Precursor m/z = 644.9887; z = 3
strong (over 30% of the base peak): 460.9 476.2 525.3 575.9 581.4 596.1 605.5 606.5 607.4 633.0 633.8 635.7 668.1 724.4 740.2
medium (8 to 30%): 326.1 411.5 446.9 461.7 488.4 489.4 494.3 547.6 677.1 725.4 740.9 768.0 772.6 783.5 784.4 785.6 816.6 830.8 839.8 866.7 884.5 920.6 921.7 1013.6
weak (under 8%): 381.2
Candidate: NR(+10)VGTGEPVETDSPVEAR(+10)
Probability: 99%
Mods: a heavy SILAC label on R2 and a heavy SILAC label on R18
Chemical formula: C66[13C]12H129N17[15N]8O31
Calculated mass: 1931.9452 Da
Matched intensity: 37%
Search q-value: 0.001
Organism: Mus musculus
Observed mass: 1931.944 Da
Order not shown by the fragments: N1-E7, D12-S13, P14-E16, A17-R18
Fragment matches: 411.5 b8++, 460.9 b9++, 525.3 b10++, 575.9 b11++, 581.4 y5+, 605.5 y11++, 677.1 b13++, 724.4 b7+, 783.5 y7+, 784.4 y7+ isotope, 839.8 b16++, 884.5 y8+, 920.6 b9+, 1013.6 y9+

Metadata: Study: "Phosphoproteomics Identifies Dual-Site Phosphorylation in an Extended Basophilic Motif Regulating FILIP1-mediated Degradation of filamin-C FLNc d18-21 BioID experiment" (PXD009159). Sample source (organism): Mus musculus. Recorded for this sample: strain: C2; material: myotubes; treatment: electrical pulse stimulation 4 h; time: differentiation day 4; extract: streptavidin pull-down of biotinylated proteins; mixed conditions: BirA* control, BirA*-FLNc d18-21 with biotin, BirA*-FLNc d18-21 without biotin. The digest was prepared with trypsin. These spectra were measured on LTQ Orbitrap Elite. MS2 resolution: low (0.5 m/z tolerance).